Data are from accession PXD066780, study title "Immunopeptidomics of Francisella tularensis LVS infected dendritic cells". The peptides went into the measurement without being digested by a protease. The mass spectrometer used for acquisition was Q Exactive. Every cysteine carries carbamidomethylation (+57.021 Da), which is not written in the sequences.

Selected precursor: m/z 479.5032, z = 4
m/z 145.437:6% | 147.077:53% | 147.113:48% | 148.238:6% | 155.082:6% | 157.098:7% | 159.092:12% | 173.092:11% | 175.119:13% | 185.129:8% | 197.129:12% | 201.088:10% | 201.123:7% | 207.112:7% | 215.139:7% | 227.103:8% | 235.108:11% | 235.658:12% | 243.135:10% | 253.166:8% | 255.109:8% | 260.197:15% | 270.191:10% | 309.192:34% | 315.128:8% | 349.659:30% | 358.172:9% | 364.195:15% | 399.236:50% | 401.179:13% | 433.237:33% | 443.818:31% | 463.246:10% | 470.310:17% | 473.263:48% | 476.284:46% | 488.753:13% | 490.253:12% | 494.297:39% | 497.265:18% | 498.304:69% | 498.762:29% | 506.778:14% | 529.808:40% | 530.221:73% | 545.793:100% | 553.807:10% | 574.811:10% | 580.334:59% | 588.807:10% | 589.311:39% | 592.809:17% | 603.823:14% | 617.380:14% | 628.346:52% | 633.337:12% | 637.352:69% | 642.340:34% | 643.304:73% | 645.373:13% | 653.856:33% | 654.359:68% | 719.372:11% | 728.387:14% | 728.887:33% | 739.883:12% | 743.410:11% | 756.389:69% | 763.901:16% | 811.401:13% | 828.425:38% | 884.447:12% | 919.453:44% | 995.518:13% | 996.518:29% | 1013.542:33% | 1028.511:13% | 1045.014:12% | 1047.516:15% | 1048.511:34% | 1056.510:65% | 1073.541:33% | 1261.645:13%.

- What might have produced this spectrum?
  * RDEELIYHKVTAAELQ (prob. 0.99)

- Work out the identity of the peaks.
  147.077: y1 | 401.179: b3 | 530.221: b4 | 643.304: b5 | 756.389: b6 | 919.453: b7 | 1056.510: b8 | 592.809: b9(2+) | 642.340: b10(2+) | 728.387: b12(2+) | 763.901: b13(2+) | 828.425: b14(2+) | 243.135: y2-NH3 | 628.346: y11-NH3(2+) | 255.109: b2-NH3 | 633.337: b10-H2O(2+) | 719.372: b12-H2O(2+) | 1028.511: a8

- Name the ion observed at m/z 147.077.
  mz=147.077; ion=y1; description=the last residue (Q), charge 1+

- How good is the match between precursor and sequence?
  The m/z should be 479.5034 in theory, so the error is -0.5 ppm.